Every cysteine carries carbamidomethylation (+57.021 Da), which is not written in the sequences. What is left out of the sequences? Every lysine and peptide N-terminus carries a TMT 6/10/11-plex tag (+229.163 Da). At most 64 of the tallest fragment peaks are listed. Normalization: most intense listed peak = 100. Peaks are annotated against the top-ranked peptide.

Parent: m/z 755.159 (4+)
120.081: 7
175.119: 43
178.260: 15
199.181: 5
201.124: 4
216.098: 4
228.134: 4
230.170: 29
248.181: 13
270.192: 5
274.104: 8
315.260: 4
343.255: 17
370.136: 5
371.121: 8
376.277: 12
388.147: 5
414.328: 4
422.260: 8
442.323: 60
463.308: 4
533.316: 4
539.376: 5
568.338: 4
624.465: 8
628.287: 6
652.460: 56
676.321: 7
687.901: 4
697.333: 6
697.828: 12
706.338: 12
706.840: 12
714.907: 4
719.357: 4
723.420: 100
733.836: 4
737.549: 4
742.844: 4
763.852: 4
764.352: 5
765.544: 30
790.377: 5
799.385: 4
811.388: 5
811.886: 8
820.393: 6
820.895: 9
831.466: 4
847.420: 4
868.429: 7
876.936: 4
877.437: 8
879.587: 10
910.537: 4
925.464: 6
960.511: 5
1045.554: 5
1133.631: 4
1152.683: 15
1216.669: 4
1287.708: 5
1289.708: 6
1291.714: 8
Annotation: {"y1 +R": 175.12, "y4 +TTR": 533.32, "y12^2": 706.34, "y13^2 +D": 763.85, "y14^2 +I": 820.39, "y15^2 +I": 876.94, "b1 +L": 343.26, "b2 +V": 442.32, "b3 +P": 539.38, "b4 +L": 652.46, "b5 +L": 765.54, "b6 +N": 879.59, "b9 +TGD": 1152.68, "y12-H2O^2": 697.33, "y12-NH3^2": 697.83, "y14-H2O^2": 811.39, "y14-NH3^2": 811.89, "y15-NH3^2": 868.43, "a1": 315.26, "a2": 414.33, "a4": 624.47, "a5": 737.55, "int(NT)": 216.10, "int(LN)": 228.13, "int(TGD)": 274.10, "int(NTGD)": 388.15, "cleaved tag": 230.17, "y12^2 13C": 706.84, "y13^2 13C": 764.35, "y14^2 13C": 820.90, "y15^2 13C": 877.44}
Assignment: LVPLLNTGDIIIDGGNSEYRDTTRR - secure, 99%
Elemental formula: C127[13C]4H218N37[15N]O43
Intensity explained: 59%
Backbone bonds with an ion: 13 of 24
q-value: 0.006
Order not fixed by the main ion series: T7-D9, G14-D21, T22-R24

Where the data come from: The sample comes from Cricetulus griseus. The sample: tmt channels: CHO-K1-IgG cells, CHL-YN-IgG cells, lung tissue (triplicates); fraction: 12. Enzymatic digestion was performed using trypsin. Fragmentation by HCD; spectra measured on Orbitrap Fusion Lumos.